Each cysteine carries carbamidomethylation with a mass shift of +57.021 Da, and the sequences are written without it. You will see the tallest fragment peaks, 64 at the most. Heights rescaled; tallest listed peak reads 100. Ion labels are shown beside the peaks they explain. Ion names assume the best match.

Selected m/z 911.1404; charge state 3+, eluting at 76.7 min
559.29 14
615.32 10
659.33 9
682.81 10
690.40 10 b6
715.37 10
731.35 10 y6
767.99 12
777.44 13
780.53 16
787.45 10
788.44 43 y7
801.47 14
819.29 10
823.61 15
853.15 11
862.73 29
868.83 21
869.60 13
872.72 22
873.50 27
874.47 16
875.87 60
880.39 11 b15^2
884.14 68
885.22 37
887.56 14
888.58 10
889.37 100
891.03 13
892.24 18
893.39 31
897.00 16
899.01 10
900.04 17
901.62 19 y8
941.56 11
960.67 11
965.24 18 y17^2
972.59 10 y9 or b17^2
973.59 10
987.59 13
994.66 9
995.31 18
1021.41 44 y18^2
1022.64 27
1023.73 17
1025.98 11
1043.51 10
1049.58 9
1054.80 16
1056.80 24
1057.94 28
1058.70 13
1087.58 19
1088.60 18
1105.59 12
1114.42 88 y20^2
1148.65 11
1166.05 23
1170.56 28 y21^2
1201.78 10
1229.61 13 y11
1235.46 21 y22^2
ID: DFELNALN[Deamidated]ARIEDEQALGSQLQKK (0.55); alternatively DFELNALNAR[Deamidated]IEDEQALGSQLQKK (0.15); alternatively DFELNALNARIEDEQALGSQLQKK as its M+1 isotope (0.05); alternatively DFELN[Deamidated]ALNARIEDEQALGSQLQKK (0.05); alternatively none of these (0.20)

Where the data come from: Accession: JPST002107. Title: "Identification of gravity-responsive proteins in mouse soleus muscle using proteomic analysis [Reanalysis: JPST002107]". Sample origin: Mus musculus. Proteomic study of mouse soleus muscle under altered gravity (spaceflight, hypergravity and hindlimb unloading) to find gravity-responsive proteins linked to muscle and bone loss. Muscles from male C57BL/6J mice were analysed against matched controls, and soluble and insoluble protein fractions appear to have been measured separately. Protein cleavage by trypsin. Instrument and fragmentation method: LTQ Orbitrap Elite, CID. Fragments were measured at unit resolution, so match them within 0.5 m/z.